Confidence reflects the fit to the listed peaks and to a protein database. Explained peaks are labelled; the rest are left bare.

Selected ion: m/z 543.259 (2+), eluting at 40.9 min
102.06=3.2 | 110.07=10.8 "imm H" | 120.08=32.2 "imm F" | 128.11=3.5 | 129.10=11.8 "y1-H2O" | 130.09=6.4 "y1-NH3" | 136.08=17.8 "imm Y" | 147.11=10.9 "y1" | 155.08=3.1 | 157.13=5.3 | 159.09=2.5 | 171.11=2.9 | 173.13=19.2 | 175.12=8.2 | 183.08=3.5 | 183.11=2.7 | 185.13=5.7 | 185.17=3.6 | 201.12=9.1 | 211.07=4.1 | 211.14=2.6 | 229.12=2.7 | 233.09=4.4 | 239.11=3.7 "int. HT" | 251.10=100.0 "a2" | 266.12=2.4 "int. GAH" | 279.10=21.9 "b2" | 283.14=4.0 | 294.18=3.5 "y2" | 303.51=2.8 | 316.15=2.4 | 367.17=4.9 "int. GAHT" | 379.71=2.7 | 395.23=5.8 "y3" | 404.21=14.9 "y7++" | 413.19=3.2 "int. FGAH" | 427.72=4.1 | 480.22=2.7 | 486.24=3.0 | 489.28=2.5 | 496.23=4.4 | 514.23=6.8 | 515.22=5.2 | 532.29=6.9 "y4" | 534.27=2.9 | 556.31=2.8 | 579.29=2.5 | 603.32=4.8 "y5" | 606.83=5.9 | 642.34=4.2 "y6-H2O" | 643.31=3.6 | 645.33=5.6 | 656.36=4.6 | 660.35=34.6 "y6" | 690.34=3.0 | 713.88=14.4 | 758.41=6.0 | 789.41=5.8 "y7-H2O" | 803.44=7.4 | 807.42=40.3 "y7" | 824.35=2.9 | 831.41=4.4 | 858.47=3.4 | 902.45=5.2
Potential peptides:
1) DYFGAHTFK | firm
Modified residues: none; Formula: C52H68N12O14; Backbone bonds with an ion: 7 of 8; Neutral mass: 1084.503 Da; Order not shown by the fragments: D1-Y2

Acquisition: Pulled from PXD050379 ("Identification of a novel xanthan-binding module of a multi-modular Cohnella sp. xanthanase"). The sample derives from Cohnella sp. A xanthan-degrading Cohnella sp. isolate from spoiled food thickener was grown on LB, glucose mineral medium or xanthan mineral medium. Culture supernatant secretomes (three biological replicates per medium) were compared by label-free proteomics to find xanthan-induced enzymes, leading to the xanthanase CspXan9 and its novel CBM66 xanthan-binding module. Protease: trypsin. Mass spectrometer: Q Exactive HF. Fragmentation method: HCD.